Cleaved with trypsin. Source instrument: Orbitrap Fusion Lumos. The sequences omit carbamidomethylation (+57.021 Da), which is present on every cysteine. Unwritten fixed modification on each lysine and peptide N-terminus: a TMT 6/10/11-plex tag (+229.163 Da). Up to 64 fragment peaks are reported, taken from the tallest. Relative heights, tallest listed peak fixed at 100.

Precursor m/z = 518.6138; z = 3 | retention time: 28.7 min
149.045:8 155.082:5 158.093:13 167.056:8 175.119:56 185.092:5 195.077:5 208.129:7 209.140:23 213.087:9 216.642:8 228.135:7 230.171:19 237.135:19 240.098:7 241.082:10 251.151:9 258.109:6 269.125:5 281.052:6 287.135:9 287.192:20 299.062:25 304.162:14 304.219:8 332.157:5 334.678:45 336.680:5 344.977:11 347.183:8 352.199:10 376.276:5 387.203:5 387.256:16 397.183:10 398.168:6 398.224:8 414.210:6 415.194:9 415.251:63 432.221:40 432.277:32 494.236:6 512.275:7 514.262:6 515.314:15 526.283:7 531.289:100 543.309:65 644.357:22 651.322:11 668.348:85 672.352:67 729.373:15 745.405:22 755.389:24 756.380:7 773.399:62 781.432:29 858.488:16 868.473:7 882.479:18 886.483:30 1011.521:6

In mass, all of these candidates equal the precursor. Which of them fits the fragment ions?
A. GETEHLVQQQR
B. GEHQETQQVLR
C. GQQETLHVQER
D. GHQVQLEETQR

GQQETLHVQER, labeled C. Tally of matched b and y ions: 2 for A, 2 for B, 16 for C and 2 for D.

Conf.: firm
Fragment ions: 175.119: y1; 304.162: y2; 432.221: y3; 531.289: y4; 668.348: y5; 334.678: y5^2; 781.432: y6; 882.479: y7; 1011.521: y8; 287.192: b1; 415.251: b2; 543.309: b3; 672.352: b4; 773.399: b5; 886.483: b6; 512.275: b7^2; 158.093: y1-NH3; 287.135: y2-NH3; 414.210: y3-H2O; 415.194: y3-NH3; 514.262: y4-NH3; 651.322: y5-NH3; 398.224: b2-NH3; 526.283: b3-NH3; 755.389: b5-H2O; 756.380: b5-NH3; 868.473: b6-H2O; 387.256: a2; 515.314: a3; 644.357: a4; 745.405: a5; 858.488: a6; 209.140: internal HV-CO; 228.135: internal VQ; 237.135: internal HV; 240.098: internal QE-H2O; 251.151: internal LH; 258.109: internal QE; 352.199: internal TLH; 494.236: internal HVQE; 230.171: whole tag